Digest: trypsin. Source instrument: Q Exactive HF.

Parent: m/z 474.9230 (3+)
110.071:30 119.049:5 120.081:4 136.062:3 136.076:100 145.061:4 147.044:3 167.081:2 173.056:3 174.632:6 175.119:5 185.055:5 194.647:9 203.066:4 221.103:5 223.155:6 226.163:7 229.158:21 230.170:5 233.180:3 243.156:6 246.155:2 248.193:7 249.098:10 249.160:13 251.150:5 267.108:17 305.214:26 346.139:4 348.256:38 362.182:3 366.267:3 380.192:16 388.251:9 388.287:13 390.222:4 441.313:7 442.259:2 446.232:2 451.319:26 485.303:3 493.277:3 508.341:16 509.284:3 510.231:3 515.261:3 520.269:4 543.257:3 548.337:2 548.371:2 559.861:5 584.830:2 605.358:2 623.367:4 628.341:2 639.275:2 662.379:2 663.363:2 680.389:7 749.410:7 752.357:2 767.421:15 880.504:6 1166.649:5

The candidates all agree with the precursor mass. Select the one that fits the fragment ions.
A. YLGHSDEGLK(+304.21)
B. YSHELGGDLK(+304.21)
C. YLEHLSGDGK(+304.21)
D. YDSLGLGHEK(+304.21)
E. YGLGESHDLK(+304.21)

C fits best. Match counts for b and y ions: 2 for A, 2 for B, 9 for C, 2 for D and 2 for E.

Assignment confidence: 99%
Ion assignments:
- H immonium, 110.071
- Y immonium, 136.076
- internal-SG, 145.061
- internal-GD, 173.056
- internal-HL-28, 223.155
- y1^2, 226.163
- internal-EH-18, 249.098
- a2, 249.160
- internal-HL, 251.150
- internal-EH, 267.108
- tag ion, 305.214
- internal-LEH-18, 362.182
- internal-LEH, 380.192
- y1, 451.319
- internal-LEHL, 493.277
- y2, 508.341
- y7^2, 509.284
- a4, 515.261
- b4, 543.257
- y3-18, 605.358
- y3, 623.367
- y4-18, 662.379
- y4-17, 663.363
- y4, 680.389
- y5-18, 749.410
- y5, 767.421
- y6, 880.504